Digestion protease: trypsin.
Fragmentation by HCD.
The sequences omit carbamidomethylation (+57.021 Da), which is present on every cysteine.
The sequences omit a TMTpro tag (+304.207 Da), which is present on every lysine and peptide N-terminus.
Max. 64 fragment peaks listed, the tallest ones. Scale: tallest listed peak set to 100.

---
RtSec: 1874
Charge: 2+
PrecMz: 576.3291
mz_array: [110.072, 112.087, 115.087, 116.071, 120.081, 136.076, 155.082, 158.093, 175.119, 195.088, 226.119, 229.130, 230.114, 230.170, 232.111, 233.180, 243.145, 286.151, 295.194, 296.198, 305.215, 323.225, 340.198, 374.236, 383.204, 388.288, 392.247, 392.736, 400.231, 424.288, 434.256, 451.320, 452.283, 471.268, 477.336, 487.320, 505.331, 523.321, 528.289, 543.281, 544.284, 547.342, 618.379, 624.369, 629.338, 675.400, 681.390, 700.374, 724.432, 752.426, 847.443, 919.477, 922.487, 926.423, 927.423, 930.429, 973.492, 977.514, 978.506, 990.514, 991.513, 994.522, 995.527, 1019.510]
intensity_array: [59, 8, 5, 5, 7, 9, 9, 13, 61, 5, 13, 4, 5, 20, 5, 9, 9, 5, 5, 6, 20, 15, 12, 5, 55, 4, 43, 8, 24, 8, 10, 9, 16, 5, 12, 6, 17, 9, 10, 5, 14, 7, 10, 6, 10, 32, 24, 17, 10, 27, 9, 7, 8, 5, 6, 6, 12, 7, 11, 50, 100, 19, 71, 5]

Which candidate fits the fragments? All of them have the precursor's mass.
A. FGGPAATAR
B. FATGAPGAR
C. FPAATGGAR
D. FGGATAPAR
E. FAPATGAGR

FATGAPGAR, listed as B.

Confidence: near certain, 99%
Ion assignments: y1 = 175.119, y4-NH3 = 383.204, b5 = 752.426, y4 = 400.231, b4 = 681.390, intact tag = 305.215, y8 = 700.374, b1 = 452.283, y1-NH3 = 158.093, internal GAP = 226.119, a5 = 724.432, y7 = 629.338, y6 = 528.289, b2 = 523.321, R-NH3 immonium = 112.087, a1 = 424.288, F immonium = 120.081, b3 = 624.369, y3-NH3 = 286.151, y5 = 471.268, internal ATG = 230.114, y2-NH3 = 229.130